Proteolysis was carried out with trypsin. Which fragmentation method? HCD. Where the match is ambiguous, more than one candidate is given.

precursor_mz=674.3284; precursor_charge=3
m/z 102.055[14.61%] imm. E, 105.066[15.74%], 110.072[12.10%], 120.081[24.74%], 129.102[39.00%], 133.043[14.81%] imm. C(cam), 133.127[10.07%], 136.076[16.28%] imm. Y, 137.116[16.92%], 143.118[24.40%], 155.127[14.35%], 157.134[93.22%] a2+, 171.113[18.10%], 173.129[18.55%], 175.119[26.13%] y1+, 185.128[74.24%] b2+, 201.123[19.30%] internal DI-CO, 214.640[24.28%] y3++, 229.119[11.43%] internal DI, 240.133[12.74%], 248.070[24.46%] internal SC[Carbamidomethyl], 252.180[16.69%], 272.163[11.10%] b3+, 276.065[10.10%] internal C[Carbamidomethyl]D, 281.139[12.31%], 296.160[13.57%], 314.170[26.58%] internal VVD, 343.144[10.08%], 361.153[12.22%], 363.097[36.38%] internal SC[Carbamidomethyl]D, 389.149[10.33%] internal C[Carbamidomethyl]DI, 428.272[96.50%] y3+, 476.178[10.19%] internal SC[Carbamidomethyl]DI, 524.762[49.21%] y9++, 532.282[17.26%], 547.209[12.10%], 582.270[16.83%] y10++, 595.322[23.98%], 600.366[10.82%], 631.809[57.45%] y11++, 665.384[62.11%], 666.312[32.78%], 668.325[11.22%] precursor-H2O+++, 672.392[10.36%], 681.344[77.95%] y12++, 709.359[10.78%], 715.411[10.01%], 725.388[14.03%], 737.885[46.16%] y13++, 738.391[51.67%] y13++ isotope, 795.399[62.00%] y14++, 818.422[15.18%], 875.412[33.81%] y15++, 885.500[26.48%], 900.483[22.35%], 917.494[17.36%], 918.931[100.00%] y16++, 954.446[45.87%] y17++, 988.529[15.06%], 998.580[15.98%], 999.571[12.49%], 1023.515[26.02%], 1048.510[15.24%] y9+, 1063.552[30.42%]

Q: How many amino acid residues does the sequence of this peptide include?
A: 18 amino acid residues.

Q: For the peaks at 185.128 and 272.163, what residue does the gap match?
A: The distance between the peaks is 87.035, which fits the residue mass of serine (S), 87.032.

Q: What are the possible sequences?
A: LASC[Carbamidomethyl]DIVVDVGGEYDPRR
How sure: near certain